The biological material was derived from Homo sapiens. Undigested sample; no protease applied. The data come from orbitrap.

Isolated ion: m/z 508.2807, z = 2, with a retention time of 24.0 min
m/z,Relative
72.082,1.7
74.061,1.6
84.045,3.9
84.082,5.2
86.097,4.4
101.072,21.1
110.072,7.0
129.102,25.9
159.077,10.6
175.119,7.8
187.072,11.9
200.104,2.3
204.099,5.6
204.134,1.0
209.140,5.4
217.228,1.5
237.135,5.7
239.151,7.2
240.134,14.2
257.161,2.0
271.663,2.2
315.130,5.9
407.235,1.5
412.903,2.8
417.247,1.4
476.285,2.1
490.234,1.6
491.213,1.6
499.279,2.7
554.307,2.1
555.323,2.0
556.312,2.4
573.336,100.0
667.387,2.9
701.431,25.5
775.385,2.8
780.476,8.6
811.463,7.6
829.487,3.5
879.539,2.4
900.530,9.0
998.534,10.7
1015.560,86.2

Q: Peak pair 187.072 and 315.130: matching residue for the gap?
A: It works out to 128.058, which fits glutamine (Q) (residue mass 128.059).

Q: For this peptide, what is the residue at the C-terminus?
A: Arginine, R.

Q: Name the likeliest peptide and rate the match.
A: DAQKPSLTR, 0.99

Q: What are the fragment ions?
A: 175.119 -> y(1) | 476.285 -> y(4) | 573.336 -> y(5) | 701.431 -> y(6) | 829.487 -> y(7) | 900.530 -> y(8) | 187.072 -> b(2) | 315.130 -> b(3) | 555.323 -> y(5)-H2O | 556.312 -> y(5)-NH3 | 159.077 -> a(2) | 499.279 -> p-H2O^2+ | 1015.560 -> p | 200.104 -> internal AQ | 257.161 -> internal QK | 74.061 -> T immonium | 84.045 -> Q-NH3 immonium | 84.082 -> K-NH3 immonium | 86.097 -> L/I immonium | 101.072 -> Q immonium
Looks chimeric with: HVILHGGVGK (2+, m/z 508.80): 204.134 -> y(2) | 237.135 -> b(2) | 417.247 -> y(5) | 554.307 -> y(6) | 667.387 -> y(7) | 780.476 -> y(8) | 879.539 -> y(9)